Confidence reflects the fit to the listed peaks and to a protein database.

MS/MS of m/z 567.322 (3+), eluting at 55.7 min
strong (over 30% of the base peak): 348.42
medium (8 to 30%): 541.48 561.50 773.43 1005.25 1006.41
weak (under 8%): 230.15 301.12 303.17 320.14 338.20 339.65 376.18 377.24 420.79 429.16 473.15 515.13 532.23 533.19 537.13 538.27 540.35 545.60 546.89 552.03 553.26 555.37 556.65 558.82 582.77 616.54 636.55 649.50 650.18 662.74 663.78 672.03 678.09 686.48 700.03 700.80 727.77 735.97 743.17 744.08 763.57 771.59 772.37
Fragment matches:
y3++: 348.42
y1+: 376.18
y1+ M+1: 377.24
precursor-H2O+++: 561.50
b5+: 672.03
y10++: 700.03
b8+: 1005.25
Call: (tmt)-AQGSVAFDYRK(tmt), confident
Molecular formula: C71[13C]8H124N18[15N]2O21
Matched intensity: 53%
Bonds covered: 4 of 10
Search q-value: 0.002

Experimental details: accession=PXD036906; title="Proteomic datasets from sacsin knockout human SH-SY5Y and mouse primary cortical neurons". Organism(s): Mus musculus. Proteins were proteolysed with trypsin. Fragmented using CID. Low-resolution MS/MS; allow 0.5 m/z on fragment masses.